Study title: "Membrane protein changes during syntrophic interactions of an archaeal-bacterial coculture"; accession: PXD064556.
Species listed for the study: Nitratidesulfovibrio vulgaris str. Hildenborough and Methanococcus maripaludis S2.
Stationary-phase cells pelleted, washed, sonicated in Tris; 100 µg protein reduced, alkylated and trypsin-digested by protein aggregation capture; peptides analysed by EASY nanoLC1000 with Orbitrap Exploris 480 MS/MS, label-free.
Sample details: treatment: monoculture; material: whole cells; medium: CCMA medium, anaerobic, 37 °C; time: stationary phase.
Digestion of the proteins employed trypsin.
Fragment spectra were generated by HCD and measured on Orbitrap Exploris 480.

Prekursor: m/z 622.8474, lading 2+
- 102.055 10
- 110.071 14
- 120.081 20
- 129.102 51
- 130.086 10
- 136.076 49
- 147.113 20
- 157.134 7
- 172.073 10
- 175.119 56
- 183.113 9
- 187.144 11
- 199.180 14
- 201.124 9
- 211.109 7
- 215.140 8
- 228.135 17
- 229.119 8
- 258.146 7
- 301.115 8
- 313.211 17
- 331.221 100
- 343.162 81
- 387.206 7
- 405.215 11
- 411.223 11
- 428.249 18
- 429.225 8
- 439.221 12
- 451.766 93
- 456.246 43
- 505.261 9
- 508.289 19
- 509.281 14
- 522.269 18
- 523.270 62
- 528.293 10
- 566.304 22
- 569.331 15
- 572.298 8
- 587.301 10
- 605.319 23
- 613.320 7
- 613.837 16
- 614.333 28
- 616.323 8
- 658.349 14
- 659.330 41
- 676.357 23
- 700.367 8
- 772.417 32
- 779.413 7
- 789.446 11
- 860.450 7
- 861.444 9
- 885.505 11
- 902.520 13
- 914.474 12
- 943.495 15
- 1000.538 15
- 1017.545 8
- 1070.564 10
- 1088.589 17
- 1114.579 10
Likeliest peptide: LNDLIMVDRR
Confidence in the match: secure, 99%
Chemical formula: C52H93N17O16S
Precursor error: +7.7 ppm
Matched intensity: 61%
Species: Methanococcus maripaludis
Neutral mass: 1243.680 Da
Residues the ladder does not order: V7-D8
Explained peaks: 175.119 (y1), 331.221 (y2), 676.357 (y5), 789.446 (y6), 902.520 (y7), 451.766 (y7 2+), 1017.545 (y8), 509.281 (y8 2+), 566.304 (y9 2+), 228.135 (b2), 343.162 (b3), 456.246 (b4), 569.331 (b5), 700.367 (b6), 914.474 (b8), 1070.564 (b9), 313.211 (y2-H2O), 429.225 (y3-NH3), 528.293 (y4-NH3), 658.349 (y5-H2O), 659.330 (y5-NH3), 772.417 (y6-NH3), 885.505 (y7-NH3), 1000.538 (y8-NH3), 1114.579 (y9-NH3), 211.109 (b2-NH3), 439.221 (b4-NH3), 428.249 (a4), 613.837 (precursor-H2O 2+), 614.333 (precursor-NH3 2+), 201.124 (internal DL-CO), 229.119 (internal DL)